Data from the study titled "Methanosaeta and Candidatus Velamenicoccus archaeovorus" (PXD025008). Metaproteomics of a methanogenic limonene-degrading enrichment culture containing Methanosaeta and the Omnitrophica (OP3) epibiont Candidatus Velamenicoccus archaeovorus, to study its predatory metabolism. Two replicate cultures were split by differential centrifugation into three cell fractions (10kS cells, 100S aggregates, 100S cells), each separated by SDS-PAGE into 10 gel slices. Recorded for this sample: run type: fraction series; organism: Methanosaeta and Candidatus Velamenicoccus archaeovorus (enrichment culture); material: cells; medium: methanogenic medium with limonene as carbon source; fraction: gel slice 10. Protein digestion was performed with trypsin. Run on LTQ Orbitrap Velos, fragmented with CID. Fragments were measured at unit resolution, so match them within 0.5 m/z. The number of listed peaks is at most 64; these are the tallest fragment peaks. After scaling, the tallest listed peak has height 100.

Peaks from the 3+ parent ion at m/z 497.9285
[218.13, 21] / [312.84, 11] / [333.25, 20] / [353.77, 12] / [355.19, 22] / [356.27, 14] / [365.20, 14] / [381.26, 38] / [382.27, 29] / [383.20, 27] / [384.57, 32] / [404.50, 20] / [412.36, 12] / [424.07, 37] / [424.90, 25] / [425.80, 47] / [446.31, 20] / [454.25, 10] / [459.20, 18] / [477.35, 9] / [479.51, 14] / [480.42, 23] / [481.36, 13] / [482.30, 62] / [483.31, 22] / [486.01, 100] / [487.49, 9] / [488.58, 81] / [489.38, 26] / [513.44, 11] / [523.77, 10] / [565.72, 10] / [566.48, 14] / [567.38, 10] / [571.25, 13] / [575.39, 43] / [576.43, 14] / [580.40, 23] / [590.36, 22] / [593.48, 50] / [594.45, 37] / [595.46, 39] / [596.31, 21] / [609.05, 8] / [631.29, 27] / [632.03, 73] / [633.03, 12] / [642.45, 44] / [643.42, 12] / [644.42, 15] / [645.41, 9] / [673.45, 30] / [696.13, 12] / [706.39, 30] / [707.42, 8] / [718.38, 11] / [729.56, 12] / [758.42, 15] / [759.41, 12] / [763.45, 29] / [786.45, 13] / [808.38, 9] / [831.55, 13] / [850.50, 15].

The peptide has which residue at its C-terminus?
Lysine, written K.

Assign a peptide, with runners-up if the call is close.
KLVATESGMELGEK (prob. 0.99)

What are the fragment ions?
y8^2 = 425.80, b6 = 642.45, y5 = 575.39, b13^2 = 673.45, y6 = 706.39, y7 = 763.45, b11^2 = 580.40, y4 = 446.31, y3 = 333.25, b9^2 = 459.20, y8 = 850.50, b7^2 = 365.20, b8 = 786.45, b7 = 729.56, b6 iso1 = 643.42, b4 = 412.36, b5 = 513.44, b10^2 = 523.77, b12^2 = 609.05, y6 iso1 = 707.42